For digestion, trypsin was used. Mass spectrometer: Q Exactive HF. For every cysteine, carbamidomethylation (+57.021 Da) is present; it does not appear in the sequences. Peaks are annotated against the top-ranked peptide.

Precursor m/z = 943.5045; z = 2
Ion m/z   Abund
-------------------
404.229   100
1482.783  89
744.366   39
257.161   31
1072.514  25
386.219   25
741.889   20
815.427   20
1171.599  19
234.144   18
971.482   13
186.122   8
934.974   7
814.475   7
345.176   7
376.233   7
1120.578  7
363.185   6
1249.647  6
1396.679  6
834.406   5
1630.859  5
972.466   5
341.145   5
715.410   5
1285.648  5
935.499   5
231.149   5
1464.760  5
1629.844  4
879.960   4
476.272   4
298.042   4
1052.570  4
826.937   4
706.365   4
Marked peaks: 234.144 y2 +SK | 363.185 y3 +E | 476.272 y4 +L | 706.365 y6 +ET | 834.406 y7 +Q | 971.482 y8 +H | 1072.514 y9 +T | 1171.599 y10 +V | 1482.783 y13 +PTL | 741.889 y13^2 | 1629.844 y14 +F | 815.427 y14^2 | 257.161 b3 +AGK | 404.229 b4 +F | 715.410 b7 +PTL | 814.475 b8 +V | 1052.570 b10 +TH | 826.937 b15^2 | 345.176 y3-H2O | 1464.760 y13-H2O | 386.219 b4-H2O | 376.233 a4 | 934.974 prec-NH3^2 | 186.122 internal GK | 1630.859 y14+i
Proposed sequence: AGKFPTLVTHQETLESK (99%)
Theoretical neutral mass: 1884.9945 Da
Intensity explained: 83%
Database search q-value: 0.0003
Precursor neutral mass: 1884.994 Da
Order not fixed by the main ion series: A1-K3, P5-L7, E12-T13, S16-K17